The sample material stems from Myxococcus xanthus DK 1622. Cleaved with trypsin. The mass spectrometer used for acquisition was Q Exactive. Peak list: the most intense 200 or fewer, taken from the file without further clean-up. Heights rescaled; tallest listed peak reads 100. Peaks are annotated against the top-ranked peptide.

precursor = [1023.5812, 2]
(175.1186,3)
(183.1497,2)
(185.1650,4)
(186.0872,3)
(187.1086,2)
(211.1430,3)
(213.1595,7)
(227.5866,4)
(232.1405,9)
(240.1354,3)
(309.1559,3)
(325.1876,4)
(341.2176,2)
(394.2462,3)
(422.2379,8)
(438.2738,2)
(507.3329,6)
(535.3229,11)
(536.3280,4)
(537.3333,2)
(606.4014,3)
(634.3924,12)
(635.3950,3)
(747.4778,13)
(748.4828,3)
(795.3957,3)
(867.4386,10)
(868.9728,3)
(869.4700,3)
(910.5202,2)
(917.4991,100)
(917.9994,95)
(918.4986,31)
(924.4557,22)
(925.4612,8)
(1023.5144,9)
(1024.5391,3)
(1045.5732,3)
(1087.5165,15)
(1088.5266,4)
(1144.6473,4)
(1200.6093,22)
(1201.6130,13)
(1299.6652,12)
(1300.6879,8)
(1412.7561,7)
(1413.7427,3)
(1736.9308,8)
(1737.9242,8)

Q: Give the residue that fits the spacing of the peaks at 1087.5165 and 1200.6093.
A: Difference 113.0928, in line with leucine or isoleucine (L/I) (residue mass 113.0841).

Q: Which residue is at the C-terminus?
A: It is arginine (R).

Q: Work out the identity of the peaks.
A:
y1+ 175.1186
internal-LP-CO 183.1497
a2+ 185.1650
internal-LP 211.1430
b2+ 213.1595
y2+ 232.1405
internal-PPGG 309.1559
internal-PGGL 325.1876
internal-GGLL 341.2176
internal-PPGGL 422.2379
internal-PGGLL 438.2738
internal-PPGGLL 535.3229
internal-PPGGLL isotope 536.3280
internal-PPGGLL 2nd isotope 537.3333
a7+ 606.4014
b7+ 634.3924
b7+ isotope 635.3950
b8+ 747.4778
b8+ isotope 748.4828
y7+ 867.4386
y16++ 868.9728
y16++ isotope 869.4700
y17++ 917.4991
y17++ isotope 917.9994
y17++ 2nd isotope 918.4986
y8+ 924.4557
y8+ isotope 925.4612
y9+ 1087.5165
y9+ isotope 1088.5266
y10+ 1200.6093
y10+ isotope 1201.6130
y11+ 1299.6652
y12+ 1412.7561
y16+ 1736.9308
y16+ isotope 1737.9242

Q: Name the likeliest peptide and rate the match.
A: VLPPGGLLVLYGPYFVEGR (prob. 0.90)

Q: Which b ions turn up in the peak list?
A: b2, b7 and b8.

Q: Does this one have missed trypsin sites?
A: Zero.